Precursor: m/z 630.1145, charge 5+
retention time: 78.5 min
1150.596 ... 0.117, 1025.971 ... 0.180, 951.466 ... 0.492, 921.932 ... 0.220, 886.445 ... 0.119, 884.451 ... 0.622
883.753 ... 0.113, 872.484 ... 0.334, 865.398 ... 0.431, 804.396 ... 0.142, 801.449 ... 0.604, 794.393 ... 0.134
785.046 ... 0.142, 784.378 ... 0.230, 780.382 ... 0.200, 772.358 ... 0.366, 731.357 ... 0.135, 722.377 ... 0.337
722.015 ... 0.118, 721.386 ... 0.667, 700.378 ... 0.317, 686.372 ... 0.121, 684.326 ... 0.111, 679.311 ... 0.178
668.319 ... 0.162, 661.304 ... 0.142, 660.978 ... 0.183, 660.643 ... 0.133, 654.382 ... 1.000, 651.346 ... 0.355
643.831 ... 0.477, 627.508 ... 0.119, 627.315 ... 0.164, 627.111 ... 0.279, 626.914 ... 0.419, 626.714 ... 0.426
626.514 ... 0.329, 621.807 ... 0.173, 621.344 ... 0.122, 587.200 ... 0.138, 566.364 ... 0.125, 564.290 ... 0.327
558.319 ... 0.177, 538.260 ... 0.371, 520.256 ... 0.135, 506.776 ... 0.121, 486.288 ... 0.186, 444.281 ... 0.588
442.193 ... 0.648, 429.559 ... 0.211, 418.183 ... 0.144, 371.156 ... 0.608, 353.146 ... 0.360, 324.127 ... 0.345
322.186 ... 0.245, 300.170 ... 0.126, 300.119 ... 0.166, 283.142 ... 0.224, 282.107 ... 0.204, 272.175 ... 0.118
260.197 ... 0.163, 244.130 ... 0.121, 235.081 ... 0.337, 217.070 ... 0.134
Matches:
#1 QPSGKGLEWLAHIWWN[+0.9840]DDKYYNPSLK: very high, 98%
Formula: C148H208N36O41
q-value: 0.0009
Peaks accounted for: [(244.130, "DK internal"), (260.197, "y2"), (272.175, "WL-CO internal"), (300.170, "WL internal"), (322.186, "LAH internal"), (353.146, "b4-NH3"), (444.281, "y4"), (506.776, "y8 2+"), (538.260, "b6-NH3"), (558.319, "y5"), (564.290, "y9 2+"), (621.807, "y10 2+"), (626.514, "p-H2O 5+"), (626.714, "p-NH3 5+"), (626.914, "p-NH3 5+ iso1"), (627.111, "p-NH3 5+ iso2"), (627.315, "p-NH3 5+ iso3"), (643.831, "b12-H2O 2+"), (651.346, "b7-NH3"), (660.643, "y15 3+"), (660.978, "y15 3+ iso1"), (679.311, "y11 2+"), (684.326, "y16 3+"), (700.378, "b13-H2O 2+"), (721.386, "y6"), (722.015, "y17 3+"), (772.358, "y12 2+"), (780.382, "b8-NH3"), (865.398, "y13 2+"), (883.753, "y21 3+"), (884.451, "y7"), (886.445, "b15-H2O 2+"), (921.932, "y14 2+"), (1025.971, "y16 2+"), (1150.596, "b11-NH3")]

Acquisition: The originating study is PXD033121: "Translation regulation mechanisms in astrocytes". Material from Mus musculus was analysed. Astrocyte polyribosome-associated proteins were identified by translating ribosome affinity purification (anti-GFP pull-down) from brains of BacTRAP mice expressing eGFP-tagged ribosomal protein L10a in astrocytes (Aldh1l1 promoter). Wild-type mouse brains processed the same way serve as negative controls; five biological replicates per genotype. Enzymatic digestion was performed using trypsin. The measurements used Q Exactive HF as the mass spectrometer and HCD for fragmentation.